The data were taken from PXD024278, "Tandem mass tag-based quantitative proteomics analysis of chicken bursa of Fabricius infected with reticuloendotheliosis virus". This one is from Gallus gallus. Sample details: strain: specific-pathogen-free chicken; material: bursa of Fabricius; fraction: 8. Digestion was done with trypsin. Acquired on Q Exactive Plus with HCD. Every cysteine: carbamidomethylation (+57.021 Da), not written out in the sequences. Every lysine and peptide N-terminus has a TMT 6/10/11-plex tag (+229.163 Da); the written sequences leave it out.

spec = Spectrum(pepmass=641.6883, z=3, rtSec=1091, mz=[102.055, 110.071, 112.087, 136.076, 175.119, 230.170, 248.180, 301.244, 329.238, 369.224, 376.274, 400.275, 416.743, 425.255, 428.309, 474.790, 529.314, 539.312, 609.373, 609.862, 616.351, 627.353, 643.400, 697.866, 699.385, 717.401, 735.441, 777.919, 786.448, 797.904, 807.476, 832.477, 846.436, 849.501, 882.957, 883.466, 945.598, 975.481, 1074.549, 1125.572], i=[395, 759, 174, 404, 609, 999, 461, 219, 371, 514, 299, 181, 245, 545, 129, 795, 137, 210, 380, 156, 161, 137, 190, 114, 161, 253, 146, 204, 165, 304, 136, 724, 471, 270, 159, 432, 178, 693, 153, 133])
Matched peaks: E immonium 102.06, R-17 immonium 112.09, y1 175.12, whole tag 230.17, a1 301.24, b1 329.24, y3 369.22, b2 400.28, y7-17^2 416.74, y7^2 425.26, y8^2 474.79, b3 529.31, y9^2 539.31, b4 616.35, y12^2 697.87, b5-18 699.39, b5 717.40, b12^2 777.92, y14^2 797.90, y7-17 832.48, b6 846.44, y7 849.50, b7 975.48, b8 1074.55
Interpretation: VAESTEEVPNLRPPR
Estimated confidence: confident
Modified residues: only the fixed ones; Calculated monoisotopic mass: 1922.0424 Da; Matched intensity: 68%; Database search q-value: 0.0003; Order not fixed by the main ion series: P9-R12